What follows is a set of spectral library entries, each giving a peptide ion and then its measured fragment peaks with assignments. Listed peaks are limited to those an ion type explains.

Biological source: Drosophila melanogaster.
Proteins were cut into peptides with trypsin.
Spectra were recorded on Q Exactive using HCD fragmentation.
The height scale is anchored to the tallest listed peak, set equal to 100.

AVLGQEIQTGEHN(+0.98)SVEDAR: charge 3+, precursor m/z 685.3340
101.071/80 = immonium Q
110.071/44 = immonium H
143.118/82 = a2
171.113/69 = b2
175.119/54 = y1
246.156/100 = y2
287.135/27 = internal QTG
341.219/56 = b4
663.787/22 = y12-NH3^2+
676.326/42 = y6
791.344/31 = y7
885.906/21 = y16^2+
928.408/17 = y8
1114.467/17 = y10
Estimated confidence: 99%

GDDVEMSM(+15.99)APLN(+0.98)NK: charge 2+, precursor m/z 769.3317
129.102/48 = y1-H2O
130.086/18 = y1-NH3
147.113/34 = y1
173.056/26 = b2
261.155/62 = y2
288.082/100 = b3
326.170/17 = internal PLN(+0.98)
359.157/36 = y3-NH3
376.182/54 = y3
440.214/14 = internal PLN(+0.98)N
569.291/16 = y5-NH3
586.320/79 = y5
657.356/19 = y6
891.431/25 = y8
1022.471/20 = y9
1087.501/11 = y10-CH4SO
1151.496/17 = y10
Estimated confidence: 90%
Alternatives: GDDVEMSM(+15.99)APLNN(+0.98)K (prob. 5%)